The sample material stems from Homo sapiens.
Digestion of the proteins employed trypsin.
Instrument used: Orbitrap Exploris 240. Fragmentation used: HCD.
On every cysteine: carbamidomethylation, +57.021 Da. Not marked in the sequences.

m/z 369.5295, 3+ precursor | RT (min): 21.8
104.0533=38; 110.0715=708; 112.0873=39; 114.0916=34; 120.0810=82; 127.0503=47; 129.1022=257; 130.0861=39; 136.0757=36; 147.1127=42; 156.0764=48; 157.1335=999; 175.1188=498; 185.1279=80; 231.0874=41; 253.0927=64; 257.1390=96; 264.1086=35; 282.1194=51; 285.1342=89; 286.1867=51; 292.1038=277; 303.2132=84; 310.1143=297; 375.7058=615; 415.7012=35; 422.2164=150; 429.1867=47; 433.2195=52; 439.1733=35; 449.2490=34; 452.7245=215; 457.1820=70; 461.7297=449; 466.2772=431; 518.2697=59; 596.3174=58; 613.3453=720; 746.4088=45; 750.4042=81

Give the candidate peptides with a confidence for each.
AIGDHFYKR (confidence 99%)

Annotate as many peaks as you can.
110.0715 → imm. H
112.0873 → imm. R-NH3
120.0810 → imm. F
136.0757 → imm. Y
157.1335 → a2
175.1188 → y1
185.1279 → b2
253.0927 → DH internal
257.1390 → HF-CO internal
285.1342 → HF internal
286.1867 → y2-NH3
303.2132 → y2
310.1143 → GDH internal
375.7058 → y5^2
433.2195 → y6^2
449.2490 → y3-NH3
452.7245 → y7-H2O^2
457.1820 → GDHF internal
461.7297 → y7^2
466.2772 → y3
518.2697 → y8^2
596.3174 → y4-NH3
613.3453 → y4
750.4042 → y5